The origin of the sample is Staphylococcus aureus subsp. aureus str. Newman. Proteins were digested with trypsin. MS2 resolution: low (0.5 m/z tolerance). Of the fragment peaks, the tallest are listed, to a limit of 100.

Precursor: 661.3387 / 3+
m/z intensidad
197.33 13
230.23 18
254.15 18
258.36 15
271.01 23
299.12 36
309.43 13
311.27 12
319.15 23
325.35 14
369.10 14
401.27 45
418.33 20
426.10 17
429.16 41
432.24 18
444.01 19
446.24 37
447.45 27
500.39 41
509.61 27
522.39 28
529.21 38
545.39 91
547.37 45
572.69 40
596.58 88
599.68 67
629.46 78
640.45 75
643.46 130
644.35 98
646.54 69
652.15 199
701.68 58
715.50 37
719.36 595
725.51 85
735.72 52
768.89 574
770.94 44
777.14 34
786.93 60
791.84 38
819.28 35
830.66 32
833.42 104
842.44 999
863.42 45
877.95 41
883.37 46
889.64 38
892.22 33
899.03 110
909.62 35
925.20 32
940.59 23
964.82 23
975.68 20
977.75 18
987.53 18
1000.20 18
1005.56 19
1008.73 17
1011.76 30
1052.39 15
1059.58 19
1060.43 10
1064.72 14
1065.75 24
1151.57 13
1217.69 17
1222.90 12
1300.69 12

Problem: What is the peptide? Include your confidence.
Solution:
1. ANIFVTGSPMTEVIEAHR[+10.0083] (99%)

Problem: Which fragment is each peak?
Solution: 299.12 (b_3) | 418.33 (a_4) | 446.24 (b_4) | 522.39 (y_4) | 545.39 (b_5) | 596.58 (y_10^2+) | 629.46 (b_6-NH3) | 640.45 (y_11^2+) | 646.54 (b_6) | 719.36 (y_13^2+) | 768.89 (y_14^2+) | 833.42 (y_15-H2O^2+) | 842.44 (y_15^2+) | 863.42 (y_7) | 899.03 (y_16^2+)

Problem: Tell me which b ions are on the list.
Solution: b3, b4, b5 and b6.